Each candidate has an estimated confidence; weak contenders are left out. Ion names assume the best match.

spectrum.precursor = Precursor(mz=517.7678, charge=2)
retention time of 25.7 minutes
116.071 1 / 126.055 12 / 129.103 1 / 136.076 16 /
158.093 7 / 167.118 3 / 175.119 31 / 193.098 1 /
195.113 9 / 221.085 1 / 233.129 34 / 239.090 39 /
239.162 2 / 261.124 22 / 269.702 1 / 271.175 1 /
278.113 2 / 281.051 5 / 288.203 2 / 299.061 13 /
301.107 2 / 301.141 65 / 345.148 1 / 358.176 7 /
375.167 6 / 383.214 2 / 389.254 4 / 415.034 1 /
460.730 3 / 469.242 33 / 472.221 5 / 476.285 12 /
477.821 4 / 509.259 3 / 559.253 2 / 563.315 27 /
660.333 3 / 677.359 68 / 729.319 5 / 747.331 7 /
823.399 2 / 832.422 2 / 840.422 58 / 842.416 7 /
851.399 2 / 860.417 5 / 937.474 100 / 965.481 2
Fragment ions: {"136.076": "Imm-Y", "158.093": "y1-NH3", "167.118": "a2", "175.119": "y1", "195.113": "b2", "233.129": "internal PY-CO", "261.124": "internal PY", "271.175": "y2-NH3", "278.113": "internal YN", "288.203": "y2", "358.176": "b3", "375.167": "internal PYN", "389.254": "y3", "460.730": "y8-NH3^2", "469.242": "y8^2", "472.221": "b4", "476.285": "y4", "509.259": "precursor-NH3^2", "559.253": "b5", "563.315": "y5", "660.333": "y6-NH3", "677.359": "y6", "729.319": "b7-H2O", "747.331": "b7", "823.399": "y7-NH3", "832.422": "a8", "840.422": "y7", "860.417": "b8", "937.474": "y8"}
Best match: PPYNSSTIR, very strong, 99%
Modifications: none | Chemical formula: C45H71N13O15 | Calculated mass: 1033.5193 Da | Cleavages seen: 8 of 8 | Protein: Lariat debranching enzyme (DBR1, Q9UK59) | Neutral mass: 1033.521 Da | Stretches of unproven order: none

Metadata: The sample was taken from Homo sapiens. Peptides were fragmented with HCD.